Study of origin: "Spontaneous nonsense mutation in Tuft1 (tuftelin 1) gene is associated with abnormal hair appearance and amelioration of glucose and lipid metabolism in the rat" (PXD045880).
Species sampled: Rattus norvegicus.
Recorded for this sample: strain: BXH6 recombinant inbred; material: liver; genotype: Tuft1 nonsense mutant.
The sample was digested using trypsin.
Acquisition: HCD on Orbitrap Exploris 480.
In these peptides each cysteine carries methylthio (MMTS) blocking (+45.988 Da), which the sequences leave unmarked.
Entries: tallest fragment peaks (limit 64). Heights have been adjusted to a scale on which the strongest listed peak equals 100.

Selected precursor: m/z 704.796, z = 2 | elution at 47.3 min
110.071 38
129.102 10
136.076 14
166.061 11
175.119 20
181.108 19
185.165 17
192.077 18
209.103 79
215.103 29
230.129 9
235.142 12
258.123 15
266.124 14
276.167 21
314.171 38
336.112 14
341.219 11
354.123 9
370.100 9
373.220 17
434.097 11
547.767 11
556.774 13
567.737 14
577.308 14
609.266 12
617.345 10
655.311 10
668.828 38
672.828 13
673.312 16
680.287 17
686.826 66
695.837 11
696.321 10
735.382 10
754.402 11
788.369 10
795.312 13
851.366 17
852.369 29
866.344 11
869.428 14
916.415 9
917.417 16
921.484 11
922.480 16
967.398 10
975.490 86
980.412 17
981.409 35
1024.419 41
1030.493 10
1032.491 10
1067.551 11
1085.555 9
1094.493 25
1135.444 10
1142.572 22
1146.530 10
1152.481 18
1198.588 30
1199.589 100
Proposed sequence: M[+15.9949]CHPSVDGFTPR
Probability correct: 90%
PTMs: oxidation on M1
Molecular formula: C58H89N17O18S3
Theoretical neutral mass: 1407.5734 Da
Bonds covered: 5 of 11
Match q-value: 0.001
Protein match: Carbamoyl-phosphate synthase [ammonia], mitochondrial (Cps1, P07756)
Protein positions: 815-826
Protein's organism: Rattus norvegicus
Measured neutral mass: 1407.577 Da
Stretches of unproven order: M1-C2, P4-D7, G8-F9, T10-P11
Marked peaks: immonium H = 110.07 | y1 = 175.12 | b3-64 = 370.10 | y3 = 373.22 | b3 = 434.10 | y10-18^2 = 547.77 | y10^2 = 556.77 | y5 = 577.31 | y9 = 975.49
Likely interfering peptide: AWQGTADGGMMER, 2+, precursor 705.30. Ions: b2 = 258.12 | y6 = 680.29 | y7 = 795.31 | y8 = 866.34 | y9 = 967.40 | y10 = 1024.42 | y11 = 1152.48